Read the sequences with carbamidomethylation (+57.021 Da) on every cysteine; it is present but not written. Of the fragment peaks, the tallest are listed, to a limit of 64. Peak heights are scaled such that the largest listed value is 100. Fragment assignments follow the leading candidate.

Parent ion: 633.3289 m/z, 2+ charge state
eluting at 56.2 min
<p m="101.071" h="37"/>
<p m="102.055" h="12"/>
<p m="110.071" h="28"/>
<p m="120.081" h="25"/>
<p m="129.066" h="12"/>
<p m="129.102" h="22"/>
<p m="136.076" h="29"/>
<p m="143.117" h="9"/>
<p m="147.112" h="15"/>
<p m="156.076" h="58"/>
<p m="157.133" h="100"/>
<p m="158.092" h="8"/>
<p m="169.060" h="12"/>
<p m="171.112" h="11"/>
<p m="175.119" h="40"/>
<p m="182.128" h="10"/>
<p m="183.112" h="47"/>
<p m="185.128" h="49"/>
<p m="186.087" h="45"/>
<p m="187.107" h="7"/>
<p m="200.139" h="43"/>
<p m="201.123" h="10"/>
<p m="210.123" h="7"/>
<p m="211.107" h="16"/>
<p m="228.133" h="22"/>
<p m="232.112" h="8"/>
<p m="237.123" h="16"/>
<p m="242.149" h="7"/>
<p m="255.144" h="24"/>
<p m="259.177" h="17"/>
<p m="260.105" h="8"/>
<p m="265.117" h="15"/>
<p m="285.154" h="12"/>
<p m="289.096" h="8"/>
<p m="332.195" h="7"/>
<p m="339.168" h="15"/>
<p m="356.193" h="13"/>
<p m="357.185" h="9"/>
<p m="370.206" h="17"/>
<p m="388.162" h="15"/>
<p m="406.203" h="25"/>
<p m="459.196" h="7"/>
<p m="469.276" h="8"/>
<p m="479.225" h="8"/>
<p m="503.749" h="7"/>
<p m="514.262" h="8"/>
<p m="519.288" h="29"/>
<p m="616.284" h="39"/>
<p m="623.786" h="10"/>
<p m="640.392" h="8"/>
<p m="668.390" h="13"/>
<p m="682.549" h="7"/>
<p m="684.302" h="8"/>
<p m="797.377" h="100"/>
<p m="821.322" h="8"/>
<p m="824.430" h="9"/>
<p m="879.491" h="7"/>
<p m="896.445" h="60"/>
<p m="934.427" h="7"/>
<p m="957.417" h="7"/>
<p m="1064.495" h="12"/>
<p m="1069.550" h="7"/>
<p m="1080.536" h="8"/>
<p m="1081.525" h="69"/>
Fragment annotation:
y1 +R: 175.119
y4 +SGS: 406.203
y5 +I: 519.288
y7 +YN(deam): 797.377
y8 +V: 896.445
y10 +GQ: 1081.525
b2 +AI: 185.128
b3 +G: 242.149
b4 +Q: 370.206
b5 +V: 469.276
y1-NH3: 158.092
y9-H2O(2+): 503.749
y10-NH3: 1064.495
a2: 157.133
internal-IG-CO: 143.117
internal-IG: 171.112
internal-IS-H2O: 183.112
internal-GQ: 186.087
internal-QV-CO: 200.139
internal-IS: 201.123
internal-QV: 228.133
internal-GQV: 285.154
Q immonium: 101.071
Y immonium: 136.076
Match: AIGQVYN(deam)ISGSR
Estimated probability: 0.98
Modified residues: deamidation on N7
Matched intensity: 59%
Cleavages seen: 7 of 11
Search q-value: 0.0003
Source protein: NAD-dependent epimerase/dehydratase domain-containing protein (AXG93_3822s1230, A0A176WJZ0)
Position in protein: 304-315
Protein's organism: Marchantia polymorpha
Observed mass: 1264.643 Da
Order not shown by the fragments: A1-I2, Y6-N7, S9-S11

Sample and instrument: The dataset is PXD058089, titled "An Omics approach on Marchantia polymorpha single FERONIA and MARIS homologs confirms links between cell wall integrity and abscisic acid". Source organism: Marchantia polymorpha. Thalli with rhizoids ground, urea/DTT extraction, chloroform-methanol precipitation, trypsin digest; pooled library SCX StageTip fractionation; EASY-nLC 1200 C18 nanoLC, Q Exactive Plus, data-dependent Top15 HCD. Conditions of this sample: run type: fraction series; material: thallus with rhizoids; pooled conditions: Tak-1, Tak-2, Mpfer-1, Mpmri-1; extract: strong cation exchange fractionation; fraction: SCX fraction 6. Protein cleavage by trypsin. Instrument: Q Exactive Plus; fragmentation: HCD.